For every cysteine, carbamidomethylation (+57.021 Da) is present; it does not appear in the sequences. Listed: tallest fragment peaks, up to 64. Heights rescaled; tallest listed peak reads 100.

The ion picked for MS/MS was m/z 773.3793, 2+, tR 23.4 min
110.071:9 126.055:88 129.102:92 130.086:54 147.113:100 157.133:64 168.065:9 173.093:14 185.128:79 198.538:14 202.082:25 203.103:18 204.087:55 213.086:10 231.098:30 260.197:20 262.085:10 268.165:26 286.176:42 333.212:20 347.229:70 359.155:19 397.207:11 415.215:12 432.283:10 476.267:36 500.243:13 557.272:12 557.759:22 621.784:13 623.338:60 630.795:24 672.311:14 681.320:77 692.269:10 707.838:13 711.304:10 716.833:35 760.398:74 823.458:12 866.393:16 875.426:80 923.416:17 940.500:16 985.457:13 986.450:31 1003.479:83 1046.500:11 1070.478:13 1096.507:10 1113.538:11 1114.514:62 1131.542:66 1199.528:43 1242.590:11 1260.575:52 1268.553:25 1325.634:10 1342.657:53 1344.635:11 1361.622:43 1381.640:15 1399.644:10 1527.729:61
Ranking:
1. LATEQQDHFESLK (confidence 99%)
PTMs: none
Elemental formula: C67H104N18O24
Calculated mass: 1544.7471 Da
Matched intensity: 78%
Source protein: Uncharacterized protein (SMACR_01715, A0A8S9A289)
Protein positions: 650-662
Order not shown by the fragments: none
Labelled peaks:
110.071 9 immonium H
126.055 88 ?
129.102 92 y1-H2O
130.086 54 y1-NH3
147.113 100 y1
157.133 64 a2
168.065 9 ?
173.093 14 int(AT)
185.128 79 b2
198.538 14 ?
202.082 25 ?
203.103 18 int(TE-CO)
204.087 55 ?
213.086 10 int(TE-H2O)
231.098 30 int(TE)
260.197 20 y2
262.085 10 ?
268.165 26 b3-H2O
286.176 42 b3
333.212 20 ?
347.229 70 y3
359.155 19 int(TEQ)
397.207 11 b4-H2O
415.215 12 b4
432.283 10 ?
476.267 36 y4
500.243 13 ?
557.272 12 y9-H2O^2+
557.759 22 y9-NH3^2+
621.784 13 y10-H2O^2+
623.338 60 y5
630.795 24 y10^2+
672.311 14 y11-H2O^2+
681.320 77 y11^2+
692.269 10 ?
707.838 13 y12-H2O^2+
711.304 10 ?
716.833 35 y12^2+
760.398 74 y6
823.458 12 ?
866.393 16 ?
875.426 80 y7
923.416 17 b8
940.500 16 ?
985.457 13 y8-H2O
986.450 31 y8-NH3
1003.479 83 y8
1046.500 11 ?
1070.478 13 b9
1096.507 10 ?
1113.538 11 y9-H2O
1114.514 62 y9-NH3
1131.542 66 y9
1199.528 43 b10
1242.590 11 y10-H2O
1260.575 52 y10
1268.553 25 b11-H2O
1325.634 10 ?
1342.657 53 ?
1344.635 11 ?
1361.622 43 y11
1381.640 15 b12-H2O
1399.644 10 b12
1527.729 61 ?

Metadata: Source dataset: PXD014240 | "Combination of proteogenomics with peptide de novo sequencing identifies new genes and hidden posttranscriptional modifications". Sample source (organism): Sordaria macrospora. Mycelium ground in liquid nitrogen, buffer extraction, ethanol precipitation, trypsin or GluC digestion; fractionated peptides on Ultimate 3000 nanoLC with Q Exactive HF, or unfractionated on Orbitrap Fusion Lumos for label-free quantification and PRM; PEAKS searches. The digesting enzyme was trypsin.